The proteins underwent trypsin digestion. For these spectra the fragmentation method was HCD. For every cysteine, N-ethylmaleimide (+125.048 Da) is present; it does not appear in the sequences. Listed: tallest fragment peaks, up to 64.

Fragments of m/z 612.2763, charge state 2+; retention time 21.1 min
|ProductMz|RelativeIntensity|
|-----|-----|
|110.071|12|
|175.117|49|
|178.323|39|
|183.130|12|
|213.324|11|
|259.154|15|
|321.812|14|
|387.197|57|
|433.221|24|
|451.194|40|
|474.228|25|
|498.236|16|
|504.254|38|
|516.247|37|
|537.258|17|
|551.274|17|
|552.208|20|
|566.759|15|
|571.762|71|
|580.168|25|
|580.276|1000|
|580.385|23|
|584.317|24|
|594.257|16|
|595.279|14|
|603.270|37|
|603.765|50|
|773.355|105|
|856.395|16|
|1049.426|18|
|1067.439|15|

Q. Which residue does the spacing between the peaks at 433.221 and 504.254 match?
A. The step is 71.033; alanine (A) has residue mass 71.037 and matches it.

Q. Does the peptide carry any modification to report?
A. Yes, it is modified: oxidation on M8.

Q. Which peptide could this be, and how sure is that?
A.
  RFEAPGDM[+15.9949]ER 99%

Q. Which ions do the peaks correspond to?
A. {"y(1)": 175.117, "y(3)-CH4SO": 387.197, "b(3)": 433.221, "y(3)": 451.194, "b(4)": 504.254, "precursor-CH4SO++": 580.276, "precursor-H2O++": 603.270, "precursor-NH3++": 603.765, "b(7)": 773.355, "b(8)-CH4SO": 856.395, "b(9)": 1049.426, "y(9)": 1067.439}

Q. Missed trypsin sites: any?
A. Missed cleavage count: 1; located after R1.

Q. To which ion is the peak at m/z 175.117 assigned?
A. Peak at m/z 175.117, assigned y(1): the last residue (R), charge 1+.

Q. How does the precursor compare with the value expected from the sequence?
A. The m/z calculates to 612.2773, so the error is -1.7 ppm.